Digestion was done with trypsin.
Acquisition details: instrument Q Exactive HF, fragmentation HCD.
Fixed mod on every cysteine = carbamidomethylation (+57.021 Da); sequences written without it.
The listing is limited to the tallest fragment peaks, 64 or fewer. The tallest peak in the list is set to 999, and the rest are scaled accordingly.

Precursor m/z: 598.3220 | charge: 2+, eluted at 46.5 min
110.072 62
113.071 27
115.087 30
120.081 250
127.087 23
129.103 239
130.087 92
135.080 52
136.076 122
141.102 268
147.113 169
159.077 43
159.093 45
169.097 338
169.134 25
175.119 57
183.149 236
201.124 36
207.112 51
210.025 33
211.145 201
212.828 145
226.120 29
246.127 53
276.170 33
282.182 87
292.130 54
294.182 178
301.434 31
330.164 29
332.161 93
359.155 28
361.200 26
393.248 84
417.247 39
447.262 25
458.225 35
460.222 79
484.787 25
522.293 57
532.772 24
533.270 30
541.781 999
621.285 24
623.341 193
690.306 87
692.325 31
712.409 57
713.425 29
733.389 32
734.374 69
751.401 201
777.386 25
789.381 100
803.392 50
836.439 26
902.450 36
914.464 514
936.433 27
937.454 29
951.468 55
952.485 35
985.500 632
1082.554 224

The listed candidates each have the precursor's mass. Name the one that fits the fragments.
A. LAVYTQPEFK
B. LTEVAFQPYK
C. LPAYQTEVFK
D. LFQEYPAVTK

Option C, LPAYQTEVFK. The b and y ion matches total 6 for A, 3 for B, 13 for C and 3 for D.

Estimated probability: 0.99
Peak annotations:
* 147.113 = y1
* 294.182 = y2
* 393.248 = y3
* 522.293 = y4
* 623.341 = y5
* 751.401 = y6
* 914.464 = y7
* 985.500 = y8
* 1082.554 = y9
* 541.781 = y9^2
* 211.145 = b2
* 282.182 = b3
* 803.392 = b7
* 129.103 = y1-H2O
* 130.087 = y1-NH3
* 276.170 = y2-H2O
* 733.389 = y6-H2O
* 734.374 = y6-NH3
* 532.772 = y9-H2O^2
* 533.270 = y9-NH3^2
* 183.149 = a2
* 141.102 = int PA-CO
* 169.097 = int PA
* 292.130 = int YQ
* 330.164 = int TEV
* 332.161 = int PAY
* 359.155 = int QTE
* 458.225 = int QTEV
* 460.222 = int PAYQ
* 690.306 = int PAYQTE
* 120.081 = F immonium
* 136.076 = Y immonium